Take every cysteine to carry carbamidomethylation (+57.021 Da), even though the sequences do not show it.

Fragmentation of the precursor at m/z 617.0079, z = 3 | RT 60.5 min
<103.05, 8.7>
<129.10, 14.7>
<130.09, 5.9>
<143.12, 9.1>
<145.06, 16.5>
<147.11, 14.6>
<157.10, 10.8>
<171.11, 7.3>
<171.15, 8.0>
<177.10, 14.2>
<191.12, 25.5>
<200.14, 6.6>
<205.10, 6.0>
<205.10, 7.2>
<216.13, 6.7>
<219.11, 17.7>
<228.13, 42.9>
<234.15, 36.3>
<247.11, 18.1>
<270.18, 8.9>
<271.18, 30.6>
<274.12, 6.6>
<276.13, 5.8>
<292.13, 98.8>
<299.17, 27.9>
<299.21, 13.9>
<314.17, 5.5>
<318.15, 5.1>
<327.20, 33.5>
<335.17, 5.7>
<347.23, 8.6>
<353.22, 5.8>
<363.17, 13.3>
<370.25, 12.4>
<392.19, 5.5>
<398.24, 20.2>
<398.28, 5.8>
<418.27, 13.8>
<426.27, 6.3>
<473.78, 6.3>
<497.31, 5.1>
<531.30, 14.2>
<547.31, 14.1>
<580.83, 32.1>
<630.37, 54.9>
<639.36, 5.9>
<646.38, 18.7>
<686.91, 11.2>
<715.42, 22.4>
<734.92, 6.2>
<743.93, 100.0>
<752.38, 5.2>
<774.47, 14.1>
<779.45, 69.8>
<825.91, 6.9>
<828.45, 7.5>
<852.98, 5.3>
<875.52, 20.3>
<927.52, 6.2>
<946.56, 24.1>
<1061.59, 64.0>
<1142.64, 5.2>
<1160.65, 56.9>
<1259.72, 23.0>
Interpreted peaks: 147.11 y1 +K; 234.15 y2 +S; 347.23 y3 +L; 418.27 y4 +A; 547.31 y5 +E; 646.38 y6 +V; 774.47 y7 +K; 875.52 y8 +T; 946.56 y9 +A; 473.78 y9(2+); 1061.59 y10 +D; 531.30 y10(2+); 1160.65 y11 +V; 580.83 y11(2+); 1259.72 y12 +V; 630.37 y12(2+); 686.91 y13(2+) +I; 715.42 y14(2+) +G; 743.93 y15(2+) +G; 779.45 y16(2+) +A; 852.98 y17(2+) +F; 145.06 b2 +SG; 292.13 b3 +F; 363.17 b4 +A; 129.10 y1-H2O; 130.09 y1-NH3; 216.13 y2-H2O; 1142.64 y11-H2O; 734.92 y15-H2O(2+); 274.12 b3-H2O; 335.17 a4; 143.12 internal GI-CO; 171.11 internal GI; 177.10 internal GF-CO; 191.12 internal FA-CO; 205.10 internal GF; 219.11 internal FA; 228.13 internal GGI; 270.18 internal GIV; 276.13 internal GFA; 299.17 internal AGGI; 314.17 internal VVD; 327.20 internal GGIV
Peptide call: SGFAGGIVVDATKVEALSK
Conf.: 0.99
Precursor error: +1.4 ppm
Explained intensity: 83%
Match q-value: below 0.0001
Taxon: Sulfurospirillum multivorans
Order not shown by the fragments: S1-G2

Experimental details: The study's record names Sulfurospirillum multivorans and Sulfurospirillum cavolei NBRC 109482. Sample details: material: cells; extract: crude extract, short SDS gel cleanup. Protein cleavage by trypsin. For these measurements the instrument was Orbitrap Fusion and fragmentation was done by HCD.